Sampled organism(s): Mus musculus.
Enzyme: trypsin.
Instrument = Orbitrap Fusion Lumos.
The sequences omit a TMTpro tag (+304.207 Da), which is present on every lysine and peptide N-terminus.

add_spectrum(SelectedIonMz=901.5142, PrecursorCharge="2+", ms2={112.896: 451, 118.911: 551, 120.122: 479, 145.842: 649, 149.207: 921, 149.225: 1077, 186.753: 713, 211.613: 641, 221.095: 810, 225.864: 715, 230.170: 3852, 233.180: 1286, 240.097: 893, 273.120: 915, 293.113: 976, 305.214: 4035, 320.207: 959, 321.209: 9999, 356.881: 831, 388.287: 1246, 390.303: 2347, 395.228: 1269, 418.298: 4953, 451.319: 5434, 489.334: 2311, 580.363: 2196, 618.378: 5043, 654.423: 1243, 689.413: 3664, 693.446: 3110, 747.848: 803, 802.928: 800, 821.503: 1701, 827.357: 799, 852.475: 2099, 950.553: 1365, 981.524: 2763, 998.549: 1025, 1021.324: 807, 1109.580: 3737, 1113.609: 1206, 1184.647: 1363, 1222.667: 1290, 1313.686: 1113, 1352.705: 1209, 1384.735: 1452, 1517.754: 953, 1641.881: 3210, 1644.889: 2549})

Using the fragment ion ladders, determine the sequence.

Precursor m/z = 901.5142, charge = 2+, neutral mass = 1801.014 Da.

y series read C-terminus first; origin at water plus a proton (19.018):
y1 451.319: +432.301 = K(+304.21)
y2 580.363: +129.044 = E
y3 693.446: +113.083 = L/I
y4 821.503: +128.057 = Q
y5 950.553: +129.050 = E
y6 1113.609: +163.056 = Y
y7 1184.647: +71.038 = A
y8 1313.686: +129.039 = E
y9 1384.735: +71.049 = A
Remainder from the last y ion to MH+: 417.29 = L/I with the terminal +304.21

Beginning at a proton (1.007), read the b ions from the N-terminus:
b1 418.298: +417.291 = L/I with the terminal +304.21
b2 489.334: +71.036 = A
b3 618.378: +129.044 = E
b4 689.413: +71.035 = A
b5 852.475: +163.062 = Y
b6 981.524: +129.049 = E
b7 1109.580: +128.056 = Q
b8 1222.667: +113.087 = L/I
The whole peptide (MH+ - H2O) lies 561.34 above the last b ion, matching a gap (could be E + K(+304.21), in either order)

Result: LAEAYEQIEK, 1801.012 Da (calculated). The steps do not tell L from I, so the letters chosen there are not shown by the ladders.

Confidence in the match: 99%
Peak assignments:
293.113 YE internal
305.214 tag ion
390.303 a1
418.298 b1
451.319 y1
489.334 b2
580.363 y2
618.378 b3
689.413 b4
693.446 y3
821.503 y4
852.475 b5
950.553 y5
981.524 b6
1109.580 b7
1113.609 y6
1184.647 y7
1222.667 b8
1313.686 y8
1384.735 y9